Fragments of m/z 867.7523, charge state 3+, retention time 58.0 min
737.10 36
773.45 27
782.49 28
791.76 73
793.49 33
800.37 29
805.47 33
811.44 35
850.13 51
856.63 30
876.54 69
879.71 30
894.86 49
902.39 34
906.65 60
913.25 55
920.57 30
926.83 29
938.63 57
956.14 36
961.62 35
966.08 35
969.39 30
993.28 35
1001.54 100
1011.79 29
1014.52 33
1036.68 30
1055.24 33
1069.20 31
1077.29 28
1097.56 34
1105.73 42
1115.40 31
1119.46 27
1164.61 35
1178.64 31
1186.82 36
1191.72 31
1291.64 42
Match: DLYANNVLSGGTTMYPGIGDRMQK
Estimated confidence: 0.90
Modified residues: none
Elemental formula: C111H177N31O37S2
Precursor mass error: -0.5 ppm
Share of listed intensity explained: 24%
Protein match: Actin, aortic smooth muscle-like (LOC110073536, A0A6J0SU20)
Taxon: Pogona vitticeps
Order taken from the database: D1-Y3, A4-N6, S9-M14, P16-K24
Interpreted peaks: 1001.54 -> y(9)+, 1164.61 -> y(10)+, 850.13 -> y(16)++, 906.65 -> y(17)++, 956.14 -> y(18)++, 1105.73 -> y(21)++, 773.45 -> b(7)-NH3+, 1011.79 -> b(20)-H2O++

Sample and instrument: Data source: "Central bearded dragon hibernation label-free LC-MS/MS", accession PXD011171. The biological material was derived from Pogona vitticeps. Enzymatic digestion was performed using trypsin. Which instrument? Orbitrap Fusion Lumos. The fragment scans are low resolution (about ±0.5 m/z).